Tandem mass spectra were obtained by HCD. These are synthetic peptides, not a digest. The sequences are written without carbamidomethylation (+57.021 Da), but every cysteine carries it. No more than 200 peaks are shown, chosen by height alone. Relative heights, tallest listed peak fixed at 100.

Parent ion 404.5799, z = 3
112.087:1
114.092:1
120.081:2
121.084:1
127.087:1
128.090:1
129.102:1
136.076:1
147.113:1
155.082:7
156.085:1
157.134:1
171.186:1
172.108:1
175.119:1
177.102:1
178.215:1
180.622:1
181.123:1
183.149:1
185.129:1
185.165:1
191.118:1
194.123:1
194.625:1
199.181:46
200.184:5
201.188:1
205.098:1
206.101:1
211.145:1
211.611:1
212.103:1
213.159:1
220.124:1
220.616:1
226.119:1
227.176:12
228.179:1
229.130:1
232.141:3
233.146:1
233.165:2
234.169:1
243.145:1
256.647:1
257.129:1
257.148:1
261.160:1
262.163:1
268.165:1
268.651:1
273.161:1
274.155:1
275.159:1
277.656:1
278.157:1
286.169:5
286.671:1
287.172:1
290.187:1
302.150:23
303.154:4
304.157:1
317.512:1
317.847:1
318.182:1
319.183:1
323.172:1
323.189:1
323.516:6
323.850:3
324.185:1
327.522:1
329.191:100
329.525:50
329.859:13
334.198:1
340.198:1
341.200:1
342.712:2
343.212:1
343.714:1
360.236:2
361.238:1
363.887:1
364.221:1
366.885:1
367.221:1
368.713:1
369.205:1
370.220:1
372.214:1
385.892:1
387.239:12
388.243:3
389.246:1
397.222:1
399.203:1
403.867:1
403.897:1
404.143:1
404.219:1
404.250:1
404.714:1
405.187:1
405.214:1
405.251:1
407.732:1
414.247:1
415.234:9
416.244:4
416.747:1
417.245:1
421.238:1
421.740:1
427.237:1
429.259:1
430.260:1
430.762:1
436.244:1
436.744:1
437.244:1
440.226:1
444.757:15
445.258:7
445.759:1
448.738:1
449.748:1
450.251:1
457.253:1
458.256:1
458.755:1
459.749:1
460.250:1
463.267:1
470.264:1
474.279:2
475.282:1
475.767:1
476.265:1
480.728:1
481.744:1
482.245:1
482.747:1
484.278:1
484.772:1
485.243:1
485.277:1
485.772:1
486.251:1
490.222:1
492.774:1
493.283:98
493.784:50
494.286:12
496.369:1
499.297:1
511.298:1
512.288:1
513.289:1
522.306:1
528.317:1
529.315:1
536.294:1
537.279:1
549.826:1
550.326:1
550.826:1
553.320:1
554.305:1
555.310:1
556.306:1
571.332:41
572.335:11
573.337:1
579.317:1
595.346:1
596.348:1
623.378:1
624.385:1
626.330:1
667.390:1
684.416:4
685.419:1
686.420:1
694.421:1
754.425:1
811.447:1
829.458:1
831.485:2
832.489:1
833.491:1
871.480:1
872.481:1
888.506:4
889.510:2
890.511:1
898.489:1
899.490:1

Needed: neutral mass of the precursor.
Applying (m/z − 1.00728) × 3 yields 1210.718 Da.

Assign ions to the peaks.
y1 +R = 175.119; y2 +G = 232.141; y3 +K = 360.236; y3(2+) = 180.622; y4 +N = 474.279; y5 +P = 571.332; y5(2+) = 286.169; y6 +I = 684.416; y6(2+) = 342.712; y7 +F = 831.485; y7(2+) = 416.244; y8 +G = 888.506; y8(2+) = 444.757; y9(2+) +P = 493.283; y9(3+) = 329.191; y10(2+) +I = 549.826; y10(3+) = 366.885; b2 +LI = 227.176; b5 +PGF = 528.317; y3-17(2+) = 172.108; y4-17 = 457.253; y4-17(2+) = 229.130; y5-17 = 554.305; y5-17(2+) = 277.656; y6-17 = 667.390; y6-17(2+) = 334.198; y7-17(2+) = 407.732; y8-17 = 871.480; y8-17(2+) = 436.244; y9-17(2+) = 484.772; a2 = 199.181; internal-PG-28 = 127.087; internal-PG = 155.082; internal-GF-28 = 177.102; internal-IP-28 = 183.149; internal-GF = 205.098; internal-IP = 211.145; internal-PN = 212.103; internal-FI-28 = 233.165; internal-NK = 243.145; internal-FI = 261.160; internal-IPG = 268.165; internal-PGF = 302.150; internal-GFI = 318.182; internal-PNK = 340.198; internal-PNKG = 397.222; internal-IPGF = 415.234; internal-PGFIP = 512.288; internal-PGFIPN = 626.330; imm R-17 = 112.087; imm F = 120.081; imm F isotope = 121.084; internal-PG-28 isotope = 128.090; internal-PG isotope = 156.085; y3(2+) isotope = 181.123; a2 isotope = 200.184; a2 2nd isotope = 201.188; internal-GF isotope = 206.101; b2 isotope = 228.179; y2 isotope = 233.146; internal-FI-28 isotope = 234.169; internal-FI isotope = 262.163; y5-17(2+) isotope = 278.157; y5(2+) isotope = 286.671; y5(2+) 2nd isotope = 287.172; internal-PGF isotope = 303.154; internal-PGF 2nd isotope = 304.157; internal-GFI isotope = 319.183; y9(3+) isotope = 329.525; y9(3+) 2nd isotope = 329.859; internal-PNK isotope = 341.200; y6(2+) isotope = 343.212; y6(2+) 2nd isotope = 343.714; y3 isotope = 361.238; y10(3+) isotope = 367.221; y7(2+) isotope = 416.747; y7(2+) 2nd isotope = 417.245; y8-17(2+) isotope = 436.744; y8-17(2+) 2nd isotope = 437.244; y8(2+) isotope = 445.258; y8(2+) 2nd isotope = 445.759; y4-17 isotope = 458.256; y4 isotope = 475.282; y9-17(2+) isotope = 485.277; y9(2+) isotope = 493.784; y9(2+) 2nd isotope = 494.286; internal-PGFIP isotope = 513.289; y10(2+) isotope = 550.326; y10(2+) 2nd isotope = 550.826; y5-17 isotope = 555.310; y5 isotope = 572.335; y5 2nd isotope = 573.337; y6 isotope = 685.419; y6 2nd isotope = 686.420; y7 isotope = 832.489; y7 2nd isotope = 833.491; y8-17 isotope = 872.481; y8 isotope = 889.510; y8 2nd isotope = 890.511

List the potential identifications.
1. LIPGFIPNKGR (confidence 99%)